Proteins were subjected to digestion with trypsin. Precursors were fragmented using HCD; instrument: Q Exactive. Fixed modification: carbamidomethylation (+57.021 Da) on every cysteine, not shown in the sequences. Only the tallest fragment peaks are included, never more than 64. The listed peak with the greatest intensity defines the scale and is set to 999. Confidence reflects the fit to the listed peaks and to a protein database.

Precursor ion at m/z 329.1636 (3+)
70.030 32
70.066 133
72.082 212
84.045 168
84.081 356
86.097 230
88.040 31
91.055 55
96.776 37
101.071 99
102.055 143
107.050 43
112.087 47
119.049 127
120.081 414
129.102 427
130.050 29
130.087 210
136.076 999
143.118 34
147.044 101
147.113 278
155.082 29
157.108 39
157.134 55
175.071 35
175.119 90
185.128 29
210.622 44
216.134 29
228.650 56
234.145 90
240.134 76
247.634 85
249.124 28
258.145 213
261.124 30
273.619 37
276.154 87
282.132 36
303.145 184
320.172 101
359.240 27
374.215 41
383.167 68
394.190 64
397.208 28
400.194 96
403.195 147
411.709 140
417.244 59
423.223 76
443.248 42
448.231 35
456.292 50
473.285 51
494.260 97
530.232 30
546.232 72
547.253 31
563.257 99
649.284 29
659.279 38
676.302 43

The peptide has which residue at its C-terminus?
K (lysine).

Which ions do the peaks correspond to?
84.045	immonium E-H2O
84.081	immonium K-NH3
88.040	immonium D
101.071	immonium Q
102.055	immonium E
112.087	immonium R-NH3
120.081	immonium F
129.102	y1-H2O
130.087	y1-NH3
136.076	immonium Y
147.113	y1
258.145	y2-H2O
273.619	b4-NH3 2+
276.154	y2
282.132	b4 2+
303.145	b2-NH3
320.172	b2
400.194	int(RQD)
403.195	y6-NH3 2+
411.709	y6 2+
423.223	y3
448.231	b3
546.232	b4-NH3
563.257	b4
649.284	y5-NH3

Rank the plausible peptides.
{"YRQDFEK": "99%"}

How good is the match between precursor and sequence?
Computed m/z 329.1628, giving +2.5 ppm error.